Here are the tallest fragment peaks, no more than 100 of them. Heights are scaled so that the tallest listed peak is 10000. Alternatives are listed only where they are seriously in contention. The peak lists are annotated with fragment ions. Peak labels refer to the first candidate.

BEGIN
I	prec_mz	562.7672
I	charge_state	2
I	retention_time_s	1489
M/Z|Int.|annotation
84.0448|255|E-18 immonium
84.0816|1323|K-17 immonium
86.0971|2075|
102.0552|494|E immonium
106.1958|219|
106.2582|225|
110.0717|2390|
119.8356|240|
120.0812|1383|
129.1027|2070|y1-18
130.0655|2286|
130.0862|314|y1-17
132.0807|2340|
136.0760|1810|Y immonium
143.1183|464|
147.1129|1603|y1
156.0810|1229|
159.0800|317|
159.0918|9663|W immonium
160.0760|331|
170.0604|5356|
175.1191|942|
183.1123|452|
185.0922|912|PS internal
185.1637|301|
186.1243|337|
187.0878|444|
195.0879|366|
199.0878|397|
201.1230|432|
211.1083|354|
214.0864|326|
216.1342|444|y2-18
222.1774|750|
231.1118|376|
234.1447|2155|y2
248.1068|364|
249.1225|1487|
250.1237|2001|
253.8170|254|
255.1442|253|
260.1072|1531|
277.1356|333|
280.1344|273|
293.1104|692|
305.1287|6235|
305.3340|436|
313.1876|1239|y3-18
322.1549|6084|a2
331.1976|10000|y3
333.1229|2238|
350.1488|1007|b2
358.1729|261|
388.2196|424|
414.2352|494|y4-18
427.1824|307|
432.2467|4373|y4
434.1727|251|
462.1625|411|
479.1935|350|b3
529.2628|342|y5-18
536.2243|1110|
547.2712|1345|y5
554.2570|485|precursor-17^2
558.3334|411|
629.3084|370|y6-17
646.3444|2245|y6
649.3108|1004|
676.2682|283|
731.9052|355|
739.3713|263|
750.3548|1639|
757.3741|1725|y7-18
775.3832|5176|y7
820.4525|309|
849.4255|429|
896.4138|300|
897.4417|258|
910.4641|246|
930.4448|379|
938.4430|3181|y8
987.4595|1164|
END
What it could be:
1. WYEVDTPSK (0.99)
PTMs: none | Formula: C52H73N11O17 | Monoisotopic mass: 1123.5186 Da | Intensity explained: 54% | Cleavages seen: 8 of 8 | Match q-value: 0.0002 | Precursor neutral mass: 1123.520 Da | Residues whose order the peaks leave open: none

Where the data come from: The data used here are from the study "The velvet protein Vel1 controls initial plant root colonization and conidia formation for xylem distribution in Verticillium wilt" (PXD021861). Sampled organism(s): Verticillium dahliae JR2. The sample: strain: JR2; material: vegetative mycelium; medium: potato dextrose medium; time: 72 h growth; extract: GFP-Trap affinity pull-down eluate. Proteolysis was carried out with trypsin. The instrument in this experiment was Q Exactive HF; ions were fragmented by HCD.